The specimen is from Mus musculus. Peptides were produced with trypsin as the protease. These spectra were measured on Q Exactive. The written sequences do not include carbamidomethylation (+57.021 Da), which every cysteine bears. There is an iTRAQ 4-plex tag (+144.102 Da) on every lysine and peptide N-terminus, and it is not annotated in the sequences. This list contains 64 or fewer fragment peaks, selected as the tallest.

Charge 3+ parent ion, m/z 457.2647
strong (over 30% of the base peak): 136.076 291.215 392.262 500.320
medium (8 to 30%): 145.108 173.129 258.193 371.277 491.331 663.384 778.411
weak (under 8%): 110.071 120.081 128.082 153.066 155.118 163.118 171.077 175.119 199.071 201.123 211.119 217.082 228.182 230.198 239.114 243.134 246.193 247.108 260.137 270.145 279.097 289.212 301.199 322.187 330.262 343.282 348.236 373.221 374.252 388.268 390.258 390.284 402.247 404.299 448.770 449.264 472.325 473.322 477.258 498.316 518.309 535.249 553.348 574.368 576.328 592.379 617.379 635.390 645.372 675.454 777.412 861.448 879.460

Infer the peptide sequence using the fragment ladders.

The precursor ion (m/z 457.2647, charge 3+) has a neutral mass of 1368.772 Da.

y ladder as read from the C-terminus, with water plus a proton (19.018) as the base:
y1 291.215: +272.197 = K(+144.10)
y2 392.262: +101.047 = T
y3 491.331: +99.069 = V
y4 592.379: +101.048 = T
The whole peptide (MH+) lies 777.40 above the last y ion, matching a gap of unknown composition

Reading the b ions from the N-terminus, with a proton (1.007) as the start:
b1 258.193: +257.186 = L/I with the terminal +144.10
b2 371.277: +113.084 = L/I
b3 500.320: +129.043 = E
b4 663.384: +163.064 = Y
b5 778.411: +115.027 = D
b6 879.460: +101.049 = T
End of the b ladder to MH+ - H2O: 472.31 = a gap of unknown composition

Assigned peptide LLEYDTVTK, theoretical mass 1368.774 Da. Note that the steps do not separate L from I.

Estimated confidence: very high, 99%
Fragment ions:
  392.262 y2
  291.215 y1
  500.320 b3
  136.076 Y immonium
  778.411 b5
  258.193 b1
  145.108 cleaved tag
  371.277 b2
  491.331 y3
  663.384 b4
  173.129 internal TV-CO
  472.325 a3
  861.448 b6-H2O
  230.198 a1
  635.390 a4
  374.252 y2-H2O
  592.379 y4
  199.071 internal DT-H2O
  473.322 y3-H2O
  279.097 internal YD
  201.123 internal TV
  645.372 b4-H2O
  879.460 b6
  217.082 internal DT
  343.282 a2
  574.368 y4-H2O
  243.134 internal LE